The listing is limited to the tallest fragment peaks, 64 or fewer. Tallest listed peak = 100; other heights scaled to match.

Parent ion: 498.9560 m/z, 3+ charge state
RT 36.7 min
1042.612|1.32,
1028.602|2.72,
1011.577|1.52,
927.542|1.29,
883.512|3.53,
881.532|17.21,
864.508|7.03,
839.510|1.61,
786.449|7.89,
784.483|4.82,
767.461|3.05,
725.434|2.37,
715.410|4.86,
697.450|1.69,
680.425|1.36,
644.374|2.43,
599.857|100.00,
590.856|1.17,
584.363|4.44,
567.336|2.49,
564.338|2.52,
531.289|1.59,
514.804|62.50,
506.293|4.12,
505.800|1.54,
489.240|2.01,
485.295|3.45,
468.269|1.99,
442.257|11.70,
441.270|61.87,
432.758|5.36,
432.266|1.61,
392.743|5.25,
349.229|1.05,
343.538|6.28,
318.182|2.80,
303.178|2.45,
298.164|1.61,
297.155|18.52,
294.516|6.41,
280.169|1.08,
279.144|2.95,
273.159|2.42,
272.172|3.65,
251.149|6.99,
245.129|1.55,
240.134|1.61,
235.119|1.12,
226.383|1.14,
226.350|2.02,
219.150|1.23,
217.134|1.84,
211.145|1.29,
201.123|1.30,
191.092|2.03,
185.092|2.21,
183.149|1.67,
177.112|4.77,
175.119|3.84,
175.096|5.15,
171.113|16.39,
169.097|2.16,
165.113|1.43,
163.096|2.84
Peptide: APQAVFPSIVGRPR
Certainty: 99%
Modifications: none | Formula: C68H111N21O17 | Precursor error: -0.3 ppm | Bonds covered: 11 of 13 | Taxon: Homo sapiens | Neutral mass: 1493.846 Da | Peptide ends: one end was not made by the enzyme | Residues the ladder does not order: A1-P2, G11-R12
Ion assignments: 599.857 [y11++] | 514.804 [y9++] | 441.270 [y8++] | 297.155 [b3] | 881.532 [y8] | 171.113 [internal AV] | 864.508 [y8-NH3] | 432.758 [y8-NH3++] | 392.743 [y7++] | 784.483 [y7] | 584.363 [y5] | 506.293 [y9-NH3++] | 175.119 [y1] | 272.172 [y2] | 485.295 [y4] | 279.144 [b3-H2O] | 318.182 [internal AVF] | 1028.602 [y9] | 564.338 [y10++] | 567.336 [y5-NH3] | 185.092 [internal PS] | 169.097 [b2] | 468.269 [y4-NH3] | 217.134 [internal FP-CO] | 697.450 [y6] | 432.266 [y8-H2O++] | 245.129 [internal FP] | 505.800 [y9-H2O++] | 1011.577 [y9-NH3] | 680.425 [y6-NH3] | 201.123 [internal SI] | 590.856 [y11-H2O++] | 349.229 [y6++]

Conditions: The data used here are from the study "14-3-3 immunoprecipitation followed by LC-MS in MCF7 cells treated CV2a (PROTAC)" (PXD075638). Sample from Homo sapiens. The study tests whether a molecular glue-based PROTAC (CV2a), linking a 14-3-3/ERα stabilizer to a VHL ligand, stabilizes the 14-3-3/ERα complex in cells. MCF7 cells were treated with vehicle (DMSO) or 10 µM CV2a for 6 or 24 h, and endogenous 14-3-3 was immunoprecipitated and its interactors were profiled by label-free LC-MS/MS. Sample details: strain: MCF7; material: cells; extract: pan-14-3-3 immunoprecipitation. Enzyme: trypsin. These are HCD spectra acquired on Orbitrap Exploris 480.